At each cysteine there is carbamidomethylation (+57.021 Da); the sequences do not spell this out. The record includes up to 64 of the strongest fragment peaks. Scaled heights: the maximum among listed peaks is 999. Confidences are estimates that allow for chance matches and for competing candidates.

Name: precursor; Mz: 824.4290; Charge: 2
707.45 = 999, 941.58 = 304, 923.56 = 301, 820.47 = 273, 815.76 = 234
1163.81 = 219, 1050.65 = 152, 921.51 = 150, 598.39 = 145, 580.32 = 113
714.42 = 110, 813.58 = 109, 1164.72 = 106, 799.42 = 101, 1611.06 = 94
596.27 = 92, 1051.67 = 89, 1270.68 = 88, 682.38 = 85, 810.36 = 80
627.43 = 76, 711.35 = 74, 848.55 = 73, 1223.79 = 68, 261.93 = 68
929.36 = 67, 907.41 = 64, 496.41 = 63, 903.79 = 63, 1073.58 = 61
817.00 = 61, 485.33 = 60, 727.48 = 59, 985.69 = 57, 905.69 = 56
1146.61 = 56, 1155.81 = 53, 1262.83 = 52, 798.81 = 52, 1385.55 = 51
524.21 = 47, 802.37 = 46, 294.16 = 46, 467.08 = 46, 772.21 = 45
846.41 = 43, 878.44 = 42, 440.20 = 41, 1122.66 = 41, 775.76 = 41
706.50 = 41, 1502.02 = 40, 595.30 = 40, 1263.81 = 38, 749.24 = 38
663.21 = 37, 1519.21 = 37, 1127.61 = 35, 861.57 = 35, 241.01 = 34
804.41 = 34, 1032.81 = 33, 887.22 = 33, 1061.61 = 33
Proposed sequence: VQGTVIETLPNAMFK
Probability correct: 99%
Modified residues: none
Error: -16.2 ppm
Intensity explained: 60%
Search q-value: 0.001
Organism: Desulfonema magnum
Precursor neutral mass: 1646.843 Da
Peaks accounted for: y6 (707.45), b9 (941.58), b9-H2O (923.56), y7 (820.47), prec-H2O^2+ (815.76), y10 (1163.81), y9 (1050.65), y8 (921.51), b6 (598.39), b6-H2O (580.32), y10 iso1 (1164.72), y9 iso1 (1051.67), y12^2+ (682.38), b12 (1223.79), y4 (496.41), b5 (485.33), b7 (727.48), y10-NH3 (1146.61), y11 (1262.83), y2 (294.16), y11 iso1 (1263.81)

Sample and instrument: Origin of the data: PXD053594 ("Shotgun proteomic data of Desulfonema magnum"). organism=Desulfonema magnum str. Montpellier. Conditions of this sample: material: cells; medium: 3-phenylpropanoate; extract: whole-cell lysate, in-solution tryptic digest (shotgun). The protein sample was treated with trypsin for digestion. Analysis was carried out on Bruker Daltonics amaZon series. The fragment scans are low resolution (about ±0.5 m/z).